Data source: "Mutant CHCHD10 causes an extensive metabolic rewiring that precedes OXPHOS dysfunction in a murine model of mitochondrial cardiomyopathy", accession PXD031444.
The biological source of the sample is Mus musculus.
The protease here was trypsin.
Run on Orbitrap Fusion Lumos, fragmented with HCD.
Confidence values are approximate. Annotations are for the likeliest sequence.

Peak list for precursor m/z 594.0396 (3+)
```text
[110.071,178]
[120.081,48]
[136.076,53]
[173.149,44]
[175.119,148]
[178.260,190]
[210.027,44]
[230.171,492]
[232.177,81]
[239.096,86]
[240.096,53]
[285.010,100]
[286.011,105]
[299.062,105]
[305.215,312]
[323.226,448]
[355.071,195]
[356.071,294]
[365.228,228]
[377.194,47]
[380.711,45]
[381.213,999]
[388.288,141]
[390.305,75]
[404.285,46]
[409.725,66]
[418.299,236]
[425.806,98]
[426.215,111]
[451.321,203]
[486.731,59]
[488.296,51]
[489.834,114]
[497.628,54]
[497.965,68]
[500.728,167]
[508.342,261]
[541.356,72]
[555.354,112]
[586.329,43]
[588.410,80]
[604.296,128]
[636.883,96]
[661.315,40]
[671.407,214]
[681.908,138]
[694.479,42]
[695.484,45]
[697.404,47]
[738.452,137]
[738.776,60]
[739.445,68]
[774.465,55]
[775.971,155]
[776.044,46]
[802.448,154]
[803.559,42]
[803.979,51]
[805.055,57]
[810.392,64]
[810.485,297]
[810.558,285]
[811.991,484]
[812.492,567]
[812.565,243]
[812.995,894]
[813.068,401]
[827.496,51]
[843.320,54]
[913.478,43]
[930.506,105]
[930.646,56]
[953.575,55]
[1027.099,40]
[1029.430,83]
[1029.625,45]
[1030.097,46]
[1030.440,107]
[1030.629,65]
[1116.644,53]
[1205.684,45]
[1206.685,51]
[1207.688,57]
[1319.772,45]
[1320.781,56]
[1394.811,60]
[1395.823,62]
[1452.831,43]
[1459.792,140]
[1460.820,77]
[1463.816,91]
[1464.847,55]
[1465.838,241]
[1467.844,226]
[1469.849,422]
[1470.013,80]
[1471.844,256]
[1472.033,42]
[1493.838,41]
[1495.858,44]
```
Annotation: 136.076 -> imm(Y), 305.215 -> intact tag, 390.305 -> a1, 418.299 -> b1, 425.806 -> b2++, 451.321 -> y1, 489.834 -> b3++, 508.342 -> y2, 555.354 -> b4++, 636.883 -> b5++, 671.407 -> y3, 681.908 -> y6++, 802.448 -> y4, 913.478 -> y5-NH3, 930.506 -> y5
Interpretation: (+304.21)-LK(+304.21)QMYGK(+304.21)
Confidence in the match: 0.90
Molecular formula: C63[13C]21H141N13[15N]6O19S | Explained intensity: 16% | Cleavages seen: 6 of 6 | Taxon: Mus musculus